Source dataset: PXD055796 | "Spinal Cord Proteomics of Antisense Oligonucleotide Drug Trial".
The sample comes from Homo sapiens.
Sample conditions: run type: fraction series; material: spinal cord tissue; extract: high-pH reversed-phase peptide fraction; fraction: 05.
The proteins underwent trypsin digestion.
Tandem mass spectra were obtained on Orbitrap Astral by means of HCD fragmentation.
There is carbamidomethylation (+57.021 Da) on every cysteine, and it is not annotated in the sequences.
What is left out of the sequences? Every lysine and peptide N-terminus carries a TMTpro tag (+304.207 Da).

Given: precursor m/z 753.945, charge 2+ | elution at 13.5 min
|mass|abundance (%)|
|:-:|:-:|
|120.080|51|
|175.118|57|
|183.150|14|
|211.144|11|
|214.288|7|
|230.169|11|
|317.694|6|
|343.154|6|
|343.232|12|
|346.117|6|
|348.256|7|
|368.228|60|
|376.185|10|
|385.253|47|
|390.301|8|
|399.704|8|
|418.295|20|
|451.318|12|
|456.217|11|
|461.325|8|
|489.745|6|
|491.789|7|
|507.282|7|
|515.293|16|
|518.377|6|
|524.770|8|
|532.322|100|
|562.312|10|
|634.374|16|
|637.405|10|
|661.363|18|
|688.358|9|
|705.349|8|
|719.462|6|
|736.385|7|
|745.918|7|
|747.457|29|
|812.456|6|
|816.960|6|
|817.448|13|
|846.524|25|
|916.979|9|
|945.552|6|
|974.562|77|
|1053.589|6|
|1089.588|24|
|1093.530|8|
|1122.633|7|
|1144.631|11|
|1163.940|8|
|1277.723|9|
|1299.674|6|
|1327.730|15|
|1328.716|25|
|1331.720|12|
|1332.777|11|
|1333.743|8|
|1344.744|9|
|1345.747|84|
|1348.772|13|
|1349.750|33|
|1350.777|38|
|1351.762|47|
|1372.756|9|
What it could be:
1) LDTLVEFPIR	99%
Modified residues: only the fixed ones; Theoretical neutral mass: 1505.8778 Da; Source protein: Ubiquitin carboxyl-terminal hydrolase 11 (USP11, P51784); Species: Homo sapiens
Peak annotations:
532.322: y4
974.562: y8
368.228: y3-NH3
175.118: y1
120.080: imm. F
385.253: y3
747.457: b4
846.524: b5
1089.588: y9
418.295: b1
661.363: y5
634.374: b3
515.293: y4-NH3
183.150: internal PI-CO
211.144: internal PI
1332.777: b9
376.185: internal VEF
390.301: a1
1122.633: b7
719.462: a4